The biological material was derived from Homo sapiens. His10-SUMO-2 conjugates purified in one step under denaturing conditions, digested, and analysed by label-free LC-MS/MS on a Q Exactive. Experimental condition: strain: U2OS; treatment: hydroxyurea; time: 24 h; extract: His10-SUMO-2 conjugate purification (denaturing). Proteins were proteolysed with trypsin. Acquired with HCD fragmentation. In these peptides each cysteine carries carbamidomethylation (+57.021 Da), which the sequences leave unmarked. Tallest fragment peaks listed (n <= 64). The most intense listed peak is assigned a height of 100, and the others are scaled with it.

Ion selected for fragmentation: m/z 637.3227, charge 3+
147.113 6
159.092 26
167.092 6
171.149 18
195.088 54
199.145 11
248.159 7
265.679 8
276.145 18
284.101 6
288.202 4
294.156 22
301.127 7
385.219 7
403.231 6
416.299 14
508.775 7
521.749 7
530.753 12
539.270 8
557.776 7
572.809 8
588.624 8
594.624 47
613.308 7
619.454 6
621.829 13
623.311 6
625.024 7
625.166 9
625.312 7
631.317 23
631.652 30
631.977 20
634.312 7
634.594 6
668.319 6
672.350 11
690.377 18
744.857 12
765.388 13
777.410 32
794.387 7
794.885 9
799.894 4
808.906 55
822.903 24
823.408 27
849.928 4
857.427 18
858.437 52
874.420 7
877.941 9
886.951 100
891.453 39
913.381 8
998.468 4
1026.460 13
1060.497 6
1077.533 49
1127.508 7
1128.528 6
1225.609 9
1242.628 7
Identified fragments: [(886.95, "y15^2+"), (808.91, "y13^2+"), (195.09, "b2"), (858.44, "y14^2+"), (631.65, "precursor-NH3^3+"), (159.09, "imm W"), (631.32, "precursor-H2O^3+"), (294.16, "b3"), (276.15, "b3-H2O"), (621.83, "y10^2+"), (765.39, "y12^2+"), (672.35, "y11^2+"), (877.94, "y15-H2O^2+"), (1225.61, "y10-NH3"), (265.68, "y4^2+"), (508.78, "y8^2+"), (1242.63, "y10"), (613.31, "y10-NH3^2+"), (147.11, "y1"), (668.32, "b6"), (167.09, "a2"), (849.93, "y14-NH3^2+"), (799.89, "y13-H2O^2+")]
Best candidate: HGVSWTPEEVEEARRK [99%]
Calculated monoisotopic mass: 1908.9442 Da | Precursor mass error: +1.1 ppm | Matched intensity: 48% | Backbone bonds with an ion: 9 of 15 | Protein: Zinc fingers and homeoboxes protein 1 (ZHX1, Q9UKY1) | Location: 339-354 | Organism: Homo sapiens | Order taken from the database: P7-E8, E9-E12, A13-R15